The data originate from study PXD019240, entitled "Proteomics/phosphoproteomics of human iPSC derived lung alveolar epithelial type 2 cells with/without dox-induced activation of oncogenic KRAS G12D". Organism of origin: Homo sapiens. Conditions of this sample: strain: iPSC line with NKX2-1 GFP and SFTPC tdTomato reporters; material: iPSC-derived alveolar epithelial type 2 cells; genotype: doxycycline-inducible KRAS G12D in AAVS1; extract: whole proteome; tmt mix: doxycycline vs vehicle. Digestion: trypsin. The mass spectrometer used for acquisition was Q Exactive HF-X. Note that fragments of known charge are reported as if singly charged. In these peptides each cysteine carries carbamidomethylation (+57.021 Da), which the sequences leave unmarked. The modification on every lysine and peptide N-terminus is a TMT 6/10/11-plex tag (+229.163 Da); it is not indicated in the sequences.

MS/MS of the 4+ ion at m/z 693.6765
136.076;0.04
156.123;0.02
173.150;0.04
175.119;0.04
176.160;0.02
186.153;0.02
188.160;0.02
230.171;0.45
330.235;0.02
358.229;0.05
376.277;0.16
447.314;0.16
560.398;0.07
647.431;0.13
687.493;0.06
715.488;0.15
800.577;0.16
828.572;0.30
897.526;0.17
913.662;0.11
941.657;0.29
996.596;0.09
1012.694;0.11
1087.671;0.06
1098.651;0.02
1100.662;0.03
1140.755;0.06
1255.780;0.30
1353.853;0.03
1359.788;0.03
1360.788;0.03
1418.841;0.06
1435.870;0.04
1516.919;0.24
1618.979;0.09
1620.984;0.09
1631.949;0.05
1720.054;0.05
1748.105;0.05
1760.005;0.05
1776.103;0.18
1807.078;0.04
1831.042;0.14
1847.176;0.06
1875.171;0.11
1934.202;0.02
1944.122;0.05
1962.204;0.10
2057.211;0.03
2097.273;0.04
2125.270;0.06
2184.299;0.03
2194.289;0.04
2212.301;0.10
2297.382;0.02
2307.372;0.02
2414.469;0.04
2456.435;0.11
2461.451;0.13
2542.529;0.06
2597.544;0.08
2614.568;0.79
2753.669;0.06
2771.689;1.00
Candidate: QKLIAQDYKVSYSLAK
Chance of being right: 0.99
Monoisotopic mass: 2770.6768 Da; Mass error: +0.0 ppm; Matched intensity: 74%; Bonds covered: 15 of 15; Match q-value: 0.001; Source protein: Golgi apparatus protein 1 (GLG1, Q92896); Order not fixed by the main ion series: none
Identified fragments:
y1	376.277
y2	447.314
y3	560.398
y4	647.431
y6	897.526
y7	996.596
y8	1353.853
y9	1516.919
y10	1631.949
y11	1760.005
y12	1831.042
y13	1944.122
y14	2057.211
y15	2414.469
b1	358.229
b2	715.488
b3	828.572
b4	941.657
b5	1012.694
b6	1140.755
b7	1255.780
b8	1418.841
b9	1776.103
b10	1875.171
b11	1962.204
b12	2125.270
b13	2212.301
b13-H2O	2194.289
b14-H2O	2307.372
a1	330.235
a2	687.493
a3	800.577
a4	913.662
a9	1748.105
a10	1847.176
a11	1934.202
a12	2097.273
a13	2184.299
precursor	2771.689
immonium Y	136.076
cleaved tag	230.171